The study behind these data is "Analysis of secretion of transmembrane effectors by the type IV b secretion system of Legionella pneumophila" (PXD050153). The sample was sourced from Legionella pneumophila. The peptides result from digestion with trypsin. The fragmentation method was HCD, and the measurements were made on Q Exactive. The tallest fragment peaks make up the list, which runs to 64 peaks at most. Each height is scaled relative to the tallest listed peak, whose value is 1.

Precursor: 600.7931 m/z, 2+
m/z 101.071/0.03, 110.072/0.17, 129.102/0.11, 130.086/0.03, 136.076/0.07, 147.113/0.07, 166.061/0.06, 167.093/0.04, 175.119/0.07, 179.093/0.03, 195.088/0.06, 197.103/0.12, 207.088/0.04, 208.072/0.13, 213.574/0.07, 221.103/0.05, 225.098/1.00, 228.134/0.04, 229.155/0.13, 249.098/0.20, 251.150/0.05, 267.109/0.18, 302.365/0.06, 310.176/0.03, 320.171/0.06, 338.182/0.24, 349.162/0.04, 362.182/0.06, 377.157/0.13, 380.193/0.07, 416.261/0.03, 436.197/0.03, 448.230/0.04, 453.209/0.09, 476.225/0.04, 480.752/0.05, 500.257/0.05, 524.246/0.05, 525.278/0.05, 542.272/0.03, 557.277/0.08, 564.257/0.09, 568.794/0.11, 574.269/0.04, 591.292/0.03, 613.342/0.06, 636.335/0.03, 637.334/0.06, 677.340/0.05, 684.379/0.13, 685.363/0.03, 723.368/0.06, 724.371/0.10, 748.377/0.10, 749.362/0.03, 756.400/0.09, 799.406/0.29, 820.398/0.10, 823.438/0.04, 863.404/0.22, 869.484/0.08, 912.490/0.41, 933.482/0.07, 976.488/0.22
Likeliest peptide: SHLDALQNM(ox)R
Match confidence: 0.99
Modified residues: oxidation on M9
Monoisotopic mass: 1199.5717 Da
Error: -0.0 ppm
Intensity explained: 60%
Precursor neutral mass: 1199.572 Da
Peptide ends: one end was not made by the enzyme
Peak labels: 225.10 b2, 912.49 y8-CH4SO, 799.41 y7-CH4SO, 338.18 b3, 863.40 y7, 976.49 y8, 110.07 H immonium, 684.38 y6-CH4SO, 197.10 a2, 568.79 p-CH4SO++, 748.38 y6, 564.26 y4, 453.21 b4, 557.28 y9++, 175.12 y1, 613.34 y5-CH4SO, 637.33 b6, 320.17 b3-H2O, 525.28 y9-CH4SO++, 524.25 b5, 677.34 y5, 251.15 internal HL, 500.26 y4-CH4SO, 207.09 b2-H2O, 101.07 Q immonium, 436.20 y3